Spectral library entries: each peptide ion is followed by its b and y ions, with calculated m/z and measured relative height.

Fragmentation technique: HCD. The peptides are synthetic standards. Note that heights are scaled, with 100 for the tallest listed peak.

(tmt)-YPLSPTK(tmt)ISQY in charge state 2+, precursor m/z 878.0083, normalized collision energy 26
393.234	100	b1+
490.286	2	b2+
603.370	12	b3+
623.384	15	b7++
679.926	33	b8++
681.895	29	y10++
690.402	21	b4+
723.442	19	b9++
787.471	44	b10++
867.514	4	y5+
888.503	2	b6+
1065.614	29	y7+
1152.646	15	y8+
1265.730	4	y9+
1362.783	94	y10+

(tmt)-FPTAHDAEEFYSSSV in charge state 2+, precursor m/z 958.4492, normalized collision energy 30
205.118	3	y2+
292.150	1	y3+
377.239	8	b1+
379.182	1	y4+
485.253	18	b7++
542.246	2	y5+
549.775	35	b8++
575.339	2	b3+
614.296	100	b9++
646.376	8	b4+
687.830	61	b10++
769.362	12	b11++
783.435	7	b5+
812.878	7	b12++
898.462	8	b6+
969.499	4	b7+
1098.542	4	b8+
1227.584	7	b9+
1374.653	5	b10+
1537.716	1	b11+

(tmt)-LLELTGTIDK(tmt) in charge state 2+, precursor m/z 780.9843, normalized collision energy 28
343.254	45	b1+
376.276	100	y1+
456.338	30	b2+
491.303	17	y2+
585.381	43	b3+
604.387	9	y3+
698.465	33	b4+
705.434	8	y4+
762.456	31	y5+
799.513	29	b5+
863.504	31	y6+
957.582	7	b7+
976.588	20	y7+
1070.666	5	b8+
1105.630	16	y8+
1185.693	37	b9+
1218.714	19	y9+

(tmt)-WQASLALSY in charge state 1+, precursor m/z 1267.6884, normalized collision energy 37
269.113	2	y2+
416.250	50	b1+
544.308	75	b2+
615.345	53	b3+
702.377	100	b4+
815.461	56	b5+
886.498	56	b6+
999.582	12	b7+
1086.615	5	b8+

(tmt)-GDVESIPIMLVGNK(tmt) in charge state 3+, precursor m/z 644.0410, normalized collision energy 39
376.276	21	y1+
402.219	7	b2+
490.319	22	y2+
501.287	7	b3+
547.340	100	y3+
630.330	17	b4+
646.409	45	y4+
717.362	52	b5+
759.493	16	y5+
830.446	78	b6+
890.533	11	y6+
927.498	3	b7+
1040.583	23	b8+
1100.670	2	y8+
1171.623	8	b9+

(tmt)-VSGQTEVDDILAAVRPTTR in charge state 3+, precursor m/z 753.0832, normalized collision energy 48
175.119	98	y1+
276.167	9	y2+
329.239	83	b1+
365.222	5	y6++
416.271	50	b2+
473.292	55	b3+
474.267	80	y4+
492.801	11	y9++
549.343	37	y10++
601.351	100	b4+
606.857	21	y11++
630.368	4	y5+
702.398	56	b5+
800.474	5	y7+
831.441	71	b6+
871.511	8	y8+
930.509	9	b7+
1045.536	17	b8+
1097.679	4	y10+
1160.563	50	b9+

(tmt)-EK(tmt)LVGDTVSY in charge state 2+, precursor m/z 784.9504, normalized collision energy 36
182.081	8	y1+
269.113	9	y2+
359.213	5	b1+
493.326	3	b5++
550.839	100	b6++
601.363	42	b7++
650.897	13	b8++
694.414	10	b9++
716.471	4	b2+
829.555	7	b3+
928.623	5	b4+
985.645	2	b5+
1100.672	14	b6+
1201.719	6	b7+

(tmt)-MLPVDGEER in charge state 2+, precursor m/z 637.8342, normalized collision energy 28
175.119	25	y1+
304.162	61	y2+
361.211	31	b1+
474.295	49	b2+
490.226	100	y4+
605.253	2	y5+
670.416	11	b4+
785.443	84	b5+
801.374	34	y7+
842.464	3	b6+
914.458	14	y8+
971.507	35	b7+
1100.550	13	b8+

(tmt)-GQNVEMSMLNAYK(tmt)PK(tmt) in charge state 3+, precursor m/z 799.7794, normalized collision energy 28
287.192	4	b1+
376.276	6	y1+
415.250	7	b2+
415.797	15	y3++
473.328	100	y2+
497.328	22	y4++
529.293	8	b3+
532.847	17	y5++
589.869	18	y6++
628.362	11	b4+
646.411	9	y7++
711.931	8	y8++
755.447	11	y9++
757.404	23	b5+
820.967	14	y10++
830.586	21	y3+
885.488	14	y11++
888.445	9	b6+
963.005	90	b13++
975.477	13	b7+
992.044	6	y13++
993.650	17	y4+
1064.687	8	y5+
1106.517	12	b8+
1178.730	11	y6+
1219.601	8	b9+
1291.814	3	y7+
1333.644	5	b10+
1404.681	4	b11+

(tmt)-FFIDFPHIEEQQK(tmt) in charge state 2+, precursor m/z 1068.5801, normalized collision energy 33
376.276	15	y1+
377.239	24	b1+
504.334	10	y2+
524.307	30	b2+
567.303	2	b7++
570.814	4	y7++
619.341	7	y8++
632.393	13	y3+
637.391	16	b3+
688.366	1	b9++
692.875	3	y9++
750.388	2	y10++
752.418	100	b4+
752.887	2	b10++
761.435	16	y4+
806.930	1	y11++
816.917	2	b11++
880.464	5	y12++
880.946	4	b12++
890.478	22	y5+
899.486	34	b5+
996.539	4	b6+
1003.562	13	y6+
1133.598	10	b7+
1140.621	11	y7+
1237.674	41	y8+
1246.682	4	b8+
1375.725	4	b9+
1384.742	19	y9+
1499.769	7	y10+
1504.767	2	b10+
1612.853	2	y11+
1759.922	2	y12+
1760.885	2	b12+

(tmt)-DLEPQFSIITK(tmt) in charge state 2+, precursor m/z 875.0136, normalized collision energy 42
345.197	100	b1+
376.276	28	y1+
458.281	37	b2+
477.323	32	y2+
587.324	60	b3+
590.407	19	y3+
684.377	5	b4+
703.492	5	y4+
790.524	7	y5+
812.435	9	b5+
937.592	4	y6+
959.504	4	b6+
1046.536	6	b7+
1159.620	2	b8+
1162.703	6	y8+

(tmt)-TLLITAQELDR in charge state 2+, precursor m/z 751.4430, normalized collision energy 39
175.119	100	y1+
290.146	7	y2+
331.218	53	b1+
403.230	22	y3+
444.302	55	b2+
532.273	6	y4+
557.386	65	b3+
660.331	4	y5+
670.470	37	b4+
731.368	9	y6+
771.518	20	b5+
832.416	21	y7+
842.555	10	b6+
945.500	20	y8+
970.613	7	b7+
1058.584	17	y9+
1099.656	7	b8+
1171.668	15	y10+
1327.767	5	b10+

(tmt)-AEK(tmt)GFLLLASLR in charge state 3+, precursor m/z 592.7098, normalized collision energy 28
175.119	100	y1+
301.207	18	b1+
394.258	29	b3++
422.768	20	b4++
430.250	30	b2+
496.302	46	b5++
552.845	91	b6++
559.356	28	y5+
609.387	95	b7++
665.929	82	b8++
672.440	24	y6+
673.940	43	y10++
701.447	68	b9++
738.461	29	y11++
744.963	84	b10++
801.505	18	b11++

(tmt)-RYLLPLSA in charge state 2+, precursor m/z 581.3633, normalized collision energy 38
177.087	29	y2+
290.171	3	y3+
386.271	6	b1+
387.224	15	y4+
388.255	33	b4++
436.781	100	b5++
493.323	40	b6++
500.308	2	y5+
536.839	17	b7++
549.335	3	b2+
662.419	12	b3+
775.503	28	b4+
872.556	2	b5+
985.640	6	b6+